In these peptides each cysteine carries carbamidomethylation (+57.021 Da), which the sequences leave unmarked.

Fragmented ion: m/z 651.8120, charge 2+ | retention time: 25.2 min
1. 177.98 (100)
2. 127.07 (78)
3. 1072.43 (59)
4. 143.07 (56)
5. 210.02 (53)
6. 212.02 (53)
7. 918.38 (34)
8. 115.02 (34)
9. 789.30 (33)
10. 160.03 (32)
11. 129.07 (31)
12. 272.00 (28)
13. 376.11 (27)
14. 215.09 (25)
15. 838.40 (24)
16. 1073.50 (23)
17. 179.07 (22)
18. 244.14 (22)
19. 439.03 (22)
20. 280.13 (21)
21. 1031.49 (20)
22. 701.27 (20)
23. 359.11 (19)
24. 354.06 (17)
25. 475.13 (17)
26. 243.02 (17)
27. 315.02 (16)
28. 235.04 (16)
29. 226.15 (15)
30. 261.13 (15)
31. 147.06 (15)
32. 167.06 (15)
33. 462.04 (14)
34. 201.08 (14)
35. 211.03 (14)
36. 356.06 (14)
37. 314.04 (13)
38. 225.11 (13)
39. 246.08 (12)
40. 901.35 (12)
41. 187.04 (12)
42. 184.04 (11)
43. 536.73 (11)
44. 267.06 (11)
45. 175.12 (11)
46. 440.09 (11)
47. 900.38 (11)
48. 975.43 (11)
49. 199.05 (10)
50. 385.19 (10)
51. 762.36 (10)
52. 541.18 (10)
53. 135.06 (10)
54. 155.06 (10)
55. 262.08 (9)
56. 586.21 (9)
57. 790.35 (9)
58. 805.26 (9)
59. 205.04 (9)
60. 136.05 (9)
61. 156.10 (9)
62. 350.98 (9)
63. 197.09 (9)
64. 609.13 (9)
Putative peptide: AAELEGEQVDNK (0.99)
Precursor error: -0.4 ppm; Intensity explained: 32%; Bonds covered: 8 of 11; Measured neutral mass: 1301.609 Da
Fragment assignments: y1 at 147.06, y2 at 261.13, y3 at 376.11, y4 at 475.13, y7 at 789.30, y8 at 918.38, y9 at 1031.49, b2 at 143.07, b3 at 272.00, b4 at 385.19, y1-H2O at 129.07, y2-H2O at 243.02, y3-NH3 at 359.11, y5-NH3 at 586.21, y8-H2O at 900.38, y8-NH3 at 901.35, a2 at 115.02, a3 or y2-NH3 at 244.14, y7 M+1 at 790.35

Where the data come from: Protease for the digest: trypsin. Peptide fragmentation: HCD. MS2 resolution: low (0.5 m/z tolerance).